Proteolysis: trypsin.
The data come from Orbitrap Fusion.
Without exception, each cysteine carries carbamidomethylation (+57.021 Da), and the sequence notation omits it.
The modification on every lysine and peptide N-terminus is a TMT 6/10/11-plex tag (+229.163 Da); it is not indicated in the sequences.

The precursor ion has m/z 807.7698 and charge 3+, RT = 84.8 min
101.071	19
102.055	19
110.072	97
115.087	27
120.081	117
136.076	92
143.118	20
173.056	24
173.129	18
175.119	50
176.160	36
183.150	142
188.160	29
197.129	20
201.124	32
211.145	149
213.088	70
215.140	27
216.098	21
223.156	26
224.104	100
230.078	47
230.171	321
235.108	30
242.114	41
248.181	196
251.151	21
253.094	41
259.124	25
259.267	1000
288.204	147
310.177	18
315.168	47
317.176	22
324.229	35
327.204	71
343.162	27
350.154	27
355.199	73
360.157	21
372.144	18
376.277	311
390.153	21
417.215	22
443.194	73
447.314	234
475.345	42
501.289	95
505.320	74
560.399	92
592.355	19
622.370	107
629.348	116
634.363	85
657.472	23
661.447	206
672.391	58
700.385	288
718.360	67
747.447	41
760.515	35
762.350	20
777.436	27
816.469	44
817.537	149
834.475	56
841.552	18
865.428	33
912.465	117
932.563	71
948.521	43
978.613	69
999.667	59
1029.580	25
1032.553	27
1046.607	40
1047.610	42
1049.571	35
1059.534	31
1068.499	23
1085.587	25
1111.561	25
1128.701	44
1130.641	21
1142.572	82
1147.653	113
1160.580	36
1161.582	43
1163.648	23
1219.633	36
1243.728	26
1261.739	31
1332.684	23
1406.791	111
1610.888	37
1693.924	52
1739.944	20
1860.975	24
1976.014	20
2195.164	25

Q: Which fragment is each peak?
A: 101.071 -> imm Q, 102.055 -> imm E, 120.081 -> imm F, 230.171 -> tag ion, 315.168 -> int(NSL), 360.157 -> int(PDF), 376.277 -> y1, 501.289 -> b3, 505.320 -> y2, 629.348 -> b4, 634.363 -> y3, 672.391 -> a5, 700.385 -> b5, 747.447 -> y4, 816.469 -> y5-H2O, 834.475 -> y5, 912.465 -> b7, 948.521 -> y6, 1032.553 -> y7-NH3, 1049.571 -> y7, 1059.534 -> b8, 1142.572 -> b9-H2O, 1160.580 -> b9, 1161.582 -> b9 isotope

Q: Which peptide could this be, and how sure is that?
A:
1) VGDQAPDFTVLTNSLEEK: 99%

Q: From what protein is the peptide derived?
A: Thiol peroxidase (tpx, P80864), residues 20 to 37.

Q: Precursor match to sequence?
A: Calculation gives m/z 807.7686, hence an error of +1.4 ppm.

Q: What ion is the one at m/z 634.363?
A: The identity of the m/z 634.363 peak is y3: the last 3 residues (EEK), charge 1+.

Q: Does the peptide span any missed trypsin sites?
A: Missed sites: 0.